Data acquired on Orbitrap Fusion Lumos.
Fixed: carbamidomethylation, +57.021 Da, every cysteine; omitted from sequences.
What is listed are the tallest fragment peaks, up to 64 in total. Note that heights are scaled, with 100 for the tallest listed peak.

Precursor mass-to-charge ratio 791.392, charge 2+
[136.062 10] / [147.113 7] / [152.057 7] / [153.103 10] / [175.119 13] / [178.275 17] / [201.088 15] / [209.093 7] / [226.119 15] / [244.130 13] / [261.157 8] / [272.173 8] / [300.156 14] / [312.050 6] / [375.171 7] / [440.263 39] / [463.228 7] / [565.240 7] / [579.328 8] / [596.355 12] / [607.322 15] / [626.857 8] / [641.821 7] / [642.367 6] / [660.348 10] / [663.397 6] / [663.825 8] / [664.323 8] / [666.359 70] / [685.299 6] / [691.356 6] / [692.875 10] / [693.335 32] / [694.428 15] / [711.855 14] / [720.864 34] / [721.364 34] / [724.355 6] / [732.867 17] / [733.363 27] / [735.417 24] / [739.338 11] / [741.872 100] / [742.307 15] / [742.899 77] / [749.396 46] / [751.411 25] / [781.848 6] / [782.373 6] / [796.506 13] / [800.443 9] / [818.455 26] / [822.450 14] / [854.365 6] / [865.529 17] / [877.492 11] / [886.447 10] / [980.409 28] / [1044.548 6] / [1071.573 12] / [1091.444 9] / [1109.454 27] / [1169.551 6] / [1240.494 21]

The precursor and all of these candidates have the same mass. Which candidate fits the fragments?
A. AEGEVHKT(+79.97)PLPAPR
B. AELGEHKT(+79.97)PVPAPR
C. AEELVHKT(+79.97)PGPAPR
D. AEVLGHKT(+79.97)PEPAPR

D, sequence AEVLGHKT(+79.97)PEPAPR. Tally of matched b and y ions: 5 for A, 5 for B, 5 for C and 11 for D.

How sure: confident
Assigned peaks: 175.119 -> y1 | 201.088 -> b2 | 272.173 -> y2 | 300.156 -> b3 | 440.263 -> y4 | 579.328 -> a6 | 607.322 -> b6 | 641.821 -> y11^2 | 642.367 -> y12-98^2 | 666.359 -> y6 | 691.356 -> y12^2 | 735.417 -> b7 | 749.396 -> y7-98 | 818.455 -> b8-98 | 877.492 -> y8-98 | 1044.548 -> b10-98 | 1071.573 -> y10-98 | 1169.551 -> y10